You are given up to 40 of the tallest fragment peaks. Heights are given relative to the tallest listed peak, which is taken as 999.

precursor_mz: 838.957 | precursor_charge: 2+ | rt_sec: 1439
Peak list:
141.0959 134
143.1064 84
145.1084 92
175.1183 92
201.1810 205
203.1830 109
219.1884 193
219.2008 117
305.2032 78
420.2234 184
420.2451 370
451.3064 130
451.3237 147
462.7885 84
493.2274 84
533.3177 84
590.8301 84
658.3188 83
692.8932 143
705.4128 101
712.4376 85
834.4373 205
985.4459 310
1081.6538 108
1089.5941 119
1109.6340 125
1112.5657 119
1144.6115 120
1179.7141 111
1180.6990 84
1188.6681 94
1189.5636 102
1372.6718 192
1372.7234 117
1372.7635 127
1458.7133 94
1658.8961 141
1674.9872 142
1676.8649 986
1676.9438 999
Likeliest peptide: [iTRAQ8plex]-DITAEMFNK[iTRAQ8plex] (99%)
PTMs: an iTRAQ 8-plex tag on the N-terminus and an iTRAQ 8-plex tag on K9 | Theoretical neutral mass: 1675.9065 Da | Share of listed intensity explained: 15% | Backbone bonds with an ion: 6 of 8 | Species: Arachis hypogaea
Assignments: 420.2451 is b1 | 451.3237 is y1 | 533.3177 is b2 | 705.4128 is b4 | 712.4376 is y3 | 1112.5657 is b7 | 1144.6115 is y7

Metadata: Material from Arachis hypogaea was analysed. Experimental condition: run type: fraction series; material: shell; extract: high-pH reversed-phase peptide fraction; itraq channels: mixed treatment conditions. Enzymatic digestion was performed using trypsin. Tandem mass spectra were obtained on TripleTOF 5600.